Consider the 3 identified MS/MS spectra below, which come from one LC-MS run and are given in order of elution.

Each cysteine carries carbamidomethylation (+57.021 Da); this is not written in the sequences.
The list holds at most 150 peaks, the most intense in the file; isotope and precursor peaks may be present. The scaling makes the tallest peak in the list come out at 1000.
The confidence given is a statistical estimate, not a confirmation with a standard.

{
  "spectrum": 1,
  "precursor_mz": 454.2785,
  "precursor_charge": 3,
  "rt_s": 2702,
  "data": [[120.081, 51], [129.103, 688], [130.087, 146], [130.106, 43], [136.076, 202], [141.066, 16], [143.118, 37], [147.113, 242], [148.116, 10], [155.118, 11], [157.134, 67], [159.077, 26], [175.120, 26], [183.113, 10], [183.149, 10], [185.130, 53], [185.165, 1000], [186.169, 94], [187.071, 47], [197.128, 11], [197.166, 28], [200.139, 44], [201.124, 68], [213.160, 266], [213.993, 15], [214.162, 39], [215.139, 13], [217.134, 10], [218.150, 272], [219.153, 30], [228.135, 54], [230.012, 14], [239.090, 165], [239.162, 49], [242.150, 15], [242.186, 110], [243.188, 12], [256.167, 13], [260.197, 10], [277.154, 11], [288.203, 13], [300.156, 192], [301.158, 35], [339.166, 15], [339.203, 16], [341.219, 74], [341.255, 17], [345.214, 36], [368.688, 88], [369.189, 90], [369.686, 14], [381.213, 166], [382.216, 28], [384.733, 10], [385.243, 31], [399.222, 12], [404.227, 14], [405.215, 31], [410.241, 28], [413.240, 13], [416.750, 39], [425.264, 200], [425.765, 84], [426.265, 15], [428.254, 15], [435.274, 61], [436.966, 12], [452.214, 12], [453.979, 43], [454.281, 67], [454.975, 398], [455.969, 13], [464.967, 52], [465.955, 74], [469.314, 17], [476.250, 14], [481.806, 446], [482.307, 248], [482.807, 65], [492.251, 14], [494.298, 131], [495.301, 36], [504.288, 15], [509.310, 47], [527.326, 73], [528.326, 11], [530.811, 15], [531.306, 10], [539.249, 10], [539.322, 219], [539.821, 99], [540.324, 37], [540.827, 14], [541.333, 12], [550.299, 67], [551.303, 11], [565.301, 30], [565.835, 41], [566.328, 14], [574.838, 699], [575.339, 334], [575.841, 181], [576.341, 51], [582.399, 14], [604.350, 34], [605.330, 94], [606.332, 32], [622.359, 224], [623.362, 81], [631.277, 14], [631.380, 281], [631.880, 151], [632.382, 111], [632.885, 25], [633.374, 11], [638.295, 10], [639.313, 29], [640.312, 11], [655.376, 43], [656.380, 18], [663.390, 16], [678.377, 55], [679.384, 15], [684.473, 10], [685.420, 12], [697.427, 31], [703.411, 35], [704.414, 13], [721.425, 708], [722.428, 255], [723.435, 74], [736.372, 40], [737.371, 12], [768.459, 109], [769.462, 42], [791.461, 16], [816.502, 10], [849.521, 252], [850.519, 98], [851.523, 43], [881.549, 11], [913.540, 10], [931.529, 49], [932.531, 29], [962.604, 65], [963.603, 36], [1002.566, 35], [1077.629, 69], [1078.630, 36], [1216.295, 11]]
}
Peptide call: VLADLKVQLYAK (99%)
Error: +0.8 ppm | Order taken from the database: none
Annotation:
- 129.10: y1-H2O+
- 130.09: y1-NH3+
- 130.11: y1-H2O+ isotope
- 136.08: imm(Y)
- 147.11: y1+
- 148.12: y1+ isotope
- 157.13: LA-CO internal
- 159.08: AD-CO internal
- 185.13: LA internal
- 185.17: a2+
- 186.17: a2+ isotope
- 187.07: AD internal
- 200.14: y2-H2O+
- 201.12: y2-NH3+
- 213.16: b2+
- 214.16: b2+ isotope
- 218.15: y2+
- 219.15: y2+ isotope
- 228.14: VQ internal
- 242.15: QL internal
- 242.19: LK internal
- 243.19: LK internal isotope
- 277.15: LY internal
- 300.16: LAD internal
- 301.16: LAD internal isotope
- 341.22: VQL internal
- 341.26: LKV internal
- 381.21: y3+
- 382.22: y3+ isotope
- 399.22: b4+
- 405.22: QLY internal
- 413.24: LADL internal
- 416.75: y7-NH3++
- 425.26: y7++
- 425.77: y7++ isotope
- 426.27: y7++ 2nd isotope
- 428.25: ADLK internal
- 454.28: precursor+++
- 469.31: LKVQ internal
- 476.25: QLYA internal
- 481.81: y8++
- 482.31: y8++ isotope
- 482.81: y8++ 2nd isotope
- 494.30: y4+
- 495.30: y4+ isotope
- 530.81: y9-NH3++
- 539.32: y9++
- 539.82: y9++ isotope
- 540.32: y9++ 2nd isotope
- 540.83: y9++ 3rd isotope
- 565.84: y10-H2O++
- 566.33: y10-NH3++
- 574.84: y10++
- 575.34: y10++ isotope
- 575.84: y10++ 2nd isotope
- 576.34: y10++ 3rd isotope
- 605.33: y5-NH3+
- 606.33: y5-NH3+ isotope
- 622.36: y5+
- 623.36: y5+ isotope
- 631.38: y11++
- 631.88: y11++ isotope
- 632.38: y11++ 2nd isotope
- 632.89: y11++ 3rd isotope
- 721.43: y6+
- 722.43: y6+ isotope
- 723.44: y6+ 2nd isotope
- 849.52: y7+
- 850.52: y7+ isotope
- 851.52: y7+ 2nd isotope
- 962.60: y8+
- 963.60: y8+ isotope
- 1077.63: y9+
- 1078.63: y9+ isotope

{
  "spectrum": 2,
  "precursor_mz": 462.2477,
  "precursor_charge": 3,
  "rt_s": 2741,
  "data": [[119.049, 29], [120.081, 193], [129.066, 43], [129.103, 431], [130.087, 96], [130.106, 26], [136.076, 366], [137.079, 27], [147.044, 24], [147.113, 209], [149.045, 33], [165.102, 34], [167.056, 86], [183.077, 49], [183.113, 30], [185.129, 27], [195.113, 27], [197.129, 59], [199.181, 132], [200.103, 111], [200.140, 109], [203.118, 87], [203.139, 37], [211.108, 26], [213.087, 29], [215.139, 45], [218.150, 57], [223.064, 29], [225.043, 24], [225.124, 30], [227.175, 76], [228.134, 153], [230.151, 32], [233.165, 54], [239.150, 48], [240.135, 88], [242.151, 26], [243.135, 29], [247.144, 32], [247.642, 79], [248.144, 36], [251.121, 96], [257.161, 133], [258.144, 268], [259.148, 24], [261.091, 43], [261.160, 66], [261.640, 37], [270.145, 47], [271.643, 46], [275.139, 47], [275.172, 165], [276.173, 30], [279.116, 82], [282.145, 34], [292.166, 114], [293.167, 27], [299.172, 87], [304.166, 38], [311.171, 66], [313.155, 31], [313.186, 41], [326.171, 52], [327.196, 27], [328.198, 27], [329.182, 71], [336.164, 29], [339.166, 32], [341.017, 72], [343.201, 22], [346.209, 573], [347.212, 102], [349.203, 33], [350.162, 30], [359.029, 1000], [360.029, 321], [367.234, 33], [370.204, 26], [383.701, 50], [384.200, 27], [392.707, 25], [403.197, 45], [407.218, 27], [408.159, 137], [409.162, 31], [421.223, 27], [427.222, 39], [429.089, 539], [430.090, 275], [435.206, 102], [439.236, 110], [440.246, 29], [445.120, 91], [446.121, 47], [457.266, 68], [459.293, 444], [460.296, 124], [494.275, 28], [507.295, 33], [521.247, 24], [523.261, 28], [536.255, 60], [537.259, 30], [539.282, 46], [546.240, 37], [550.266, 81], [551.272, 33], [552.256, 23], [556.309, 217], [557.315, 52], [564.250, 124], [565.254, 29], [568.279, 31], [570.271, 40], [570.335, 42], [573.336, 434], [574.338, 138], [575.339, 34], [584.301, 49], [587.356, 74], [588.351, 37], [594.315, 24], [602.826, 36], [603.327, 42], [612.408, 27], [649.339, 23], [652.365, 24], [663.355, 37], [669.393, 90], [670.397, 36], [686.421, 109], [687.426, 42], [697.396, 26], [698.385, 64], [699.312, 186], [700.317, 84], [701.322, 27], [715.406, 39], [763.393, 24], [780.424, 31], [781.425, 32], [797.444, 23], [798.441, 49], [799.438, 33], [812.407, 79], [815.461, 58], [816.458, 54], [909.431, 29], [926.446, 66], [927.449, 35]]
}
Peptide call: YKFMELNLAQK (99%)
Error: -0.6 ppm | Order taken from the database: Y1-K2
Annotation:
- 120.08: imm(F)
- 129.10: y1-H2O+
- 130.09: y1-NH3+
- 130.11: y1-H2O+ isotope
- 136.08: imm(Y)
- 137.08: imm(Y) isotope
- 147.11: y1+
- 185.13: LA internal
- 200.10: AQ internal
- 200.14: LN-CO internal
- 215.14: EL-CO internal
- 225.12: EL-H2O internal
- 228.13: LN internal
- 230.15: y4++
- 243.14: EL internal
- 251.12: FM-CO internal
- 257.16: y2-H2O+
- 258.14: y2-NH3+
- 259.15: y2-NH3+ isotope
- 261.09: ME internal
- 275.14: b2-NH3+
- 275.17: y2+
- 276.17: KF internal
- 279.12: FM internal
- 292.17: b2+
- 293.17: b2+ isotope
- 299.17: NLA internal
- 313.19: LAQ internal
- 328.20: y3-H2O+
- 329.18: y3-NH3+
- 346.21: y3+
- 347.21: y3+ isotope
- 350.16: b5++
- 408.16: FME internal
- 409.16: FME internal isotope
- 421.22: b3-H2O+
- 439.24: b3+
- 459.29: y4+
- 460.30: y4+ isotope
- 521.25: FMEL internal
- 536.26: KFME internal
- 537.26: KFME internal isotope
- 556.31: y5-NH3+
- 557.32: y5-NH3+ isotope
- 570.27: b4+
- 573.34: y5+
- 574.34: y5+ isotope
- 575.34: y5+ 2nd isotope
- 602.83: y10-NH3++
- 603.33: y10-NH3++ isotope
- 669.39: y6-NH3+
- 670.40: y6-NH3+ isotope
- 686.42: y6+
- 687.43: y6+ isotope
- 699.31: b5+
- 700.32: b5+ isotope
- 701.32: b5+ 2nd isotope
- 798.44: y7-NH3+
- 799.44: y7-NH3+ isotope
- 812.41: b6+
- 815.46: y7+
- 816.46: y7+ isotope
- 926.45: b7+
- 927.45: b7+ isotope

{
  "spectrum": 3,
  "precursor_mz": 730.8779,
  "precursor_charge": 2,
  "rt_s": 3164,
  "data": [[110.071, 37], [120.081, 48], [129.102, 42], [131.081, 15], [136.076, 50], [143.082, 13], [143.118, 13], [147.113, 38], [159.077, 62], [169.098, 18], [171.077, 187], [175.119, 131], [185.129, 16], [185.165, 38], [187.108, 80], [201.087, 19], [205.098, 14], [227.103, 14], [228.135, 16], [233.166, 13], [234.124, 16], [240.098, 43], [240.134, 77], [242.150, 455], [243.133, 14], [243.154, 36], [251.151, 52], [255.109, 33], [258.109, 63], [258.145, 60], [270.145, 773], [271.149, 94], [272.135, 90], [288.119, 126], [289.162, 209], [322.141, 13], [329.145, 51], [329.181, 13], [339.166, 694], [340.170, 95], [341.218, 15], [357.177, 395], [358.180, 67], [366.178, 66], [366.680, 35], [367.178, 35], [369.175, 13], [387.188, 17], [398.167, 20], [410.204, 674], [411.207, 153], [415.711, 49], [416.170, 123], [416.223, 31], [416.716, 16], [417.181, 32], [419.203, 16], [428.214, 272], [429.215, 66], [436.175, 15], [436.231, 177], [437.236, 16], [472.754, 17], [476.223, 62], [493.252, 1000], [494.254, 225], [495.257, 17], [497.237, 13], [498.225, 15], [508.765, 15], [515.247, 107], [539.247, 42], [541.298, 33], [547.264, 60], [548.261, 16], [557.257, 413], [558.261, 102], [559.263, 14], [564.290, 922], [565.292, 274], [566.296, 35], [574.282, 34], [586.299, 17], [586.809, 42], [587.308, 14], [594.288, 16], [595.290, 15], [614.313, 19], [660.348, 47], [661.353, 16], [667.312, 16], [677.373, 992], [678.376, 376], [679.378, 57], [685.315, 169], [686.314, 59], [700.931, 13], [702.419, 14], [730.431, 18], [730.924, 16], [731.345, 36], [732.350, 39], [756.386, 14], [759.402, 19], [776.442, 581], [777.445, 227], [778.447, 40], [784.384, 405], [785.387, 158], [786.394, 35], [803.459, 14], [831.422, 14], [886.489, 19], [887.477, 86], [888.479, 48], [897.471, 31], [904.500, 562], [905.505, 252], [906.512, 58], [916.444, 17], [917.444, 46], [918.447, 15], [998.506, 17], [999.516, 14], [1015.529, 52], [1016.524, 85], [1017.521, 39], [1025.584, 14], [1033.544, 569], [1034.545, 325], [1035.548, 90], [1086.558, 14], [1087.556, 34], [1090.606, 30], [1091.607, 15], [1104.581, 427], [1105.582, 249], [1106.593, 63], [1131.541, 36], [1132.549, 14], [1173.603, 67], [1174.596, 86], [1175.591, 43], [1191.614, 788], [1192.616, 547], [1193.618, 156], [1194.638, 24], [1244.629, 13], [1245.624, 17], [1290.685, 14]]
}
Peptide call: (ac)-GAVSAEQVIAGFNR (99%)
Error: -0.5 ppm | Order taken from the database: G1-A2
Annotation:
- 120.08: imm(F)
- 131.08: SA-CO internal
- 143.08: a2+
- 159.08: SA internal
- 169.10: VS-H2O internal
- 171.08: b2+
- 175.12: y1+
- 185.13: IA internal
- 187.11: VS internal
- 201.09: AE internal
- 205.10: GF internal
- 228.14: QV internal
- 240.10: EQ-H2O internal
- 240.13: AVS-H2O internal
- 242.15: a3+
- 243.15: a3+ isotope
- 258.11: EQ internal
- 258.15: AVS internal
- 270.15: b3+
- 271.15: y2-H2O+
- 272.14: y2-NH3+
- 288.12: SAE internal
- 289.16: y2+
- 329.15: AEQ internal
- 329.18: a4+
- 339.17: b4-H2O+
- 340.17: b4-H2O+ isotope
- 341.22: QVI internal
- 357.18: b4+
- 358.18: b4+ isotope
- 387.19: VSAE internal
- 410.20: b5-H2O+
- 411.21: b5-H2O+ isotope
- 419.20: y3-NH3+
- 428.21: b5+
- 429.22: b5+ isotope
- 436.23: y3+
- 437.24: y3+ isotope
- 476.22: y4-NH3+
- 493.25: y4+
- 494.25: y4+ isotope
- 495.26: y4+ 2nd isotope
- 508.77: y9-NH3++
- 539.25: b6-H2O+
- 547.26: y5-NH3+
- 557.26: b6+
- 558.26: b6+ isotope
- 559.26: b6+ 2nd isotope
- 564.29: y5+
- 565.29: y5+ isotope
- 566.30: y5+ 2nd isotope
- 660.35: y6-NH3+
- 661.35: y6-NH3+ isotope
- 677.37: y6+
- 678.38: y6+ isotope
- 679.38: y6+ 2nd isotope
- 685.32: b7+
- 686.31: b7+ isotope
- 756.39: a8+
- 776.44: y7+
- 777.45: y7+ isotope
- 778.45: y7+ 2nd isotope
- 784.38: b8+
- 785.39: b8+ isotope
- 786.39: b8+ 2nd isotope
- 887.48: y8-NH3+
- 888.48: y8-NH3+ isotope
- 897.47: b9+
- 904.50: y8+
- 905.51: y8+ isotope
- 906.51: y8+ 2nd isotope
- 1015.53: y9-H2O+
- 1016.52: y9-NH3+
- 1017.52: y9-NH3+ isotope
- 1033.54: y9+
- 1034.55: y9+ isotope
- 1035.55: y9+ 2nd isotope
- 1087.56: y10-NH3+
- 1104.58: y10+
- 1105.58: y10+ isotope
- 1106.59: y10+ 2nd isotope
- 1173.60: y11-H2O+
- 1174.60: y11-NH3+
- 1175.59: y11-NH3+ isotope
- 1191.61: y11+
- 1192.62: y11+ isotope
- 1193.62: y11+ 2nd isotope
- 1290.69: y12+

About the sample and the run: Species sampled: Homo sapiens. The protease here was trypsin. Note that fragmentation was by HCD.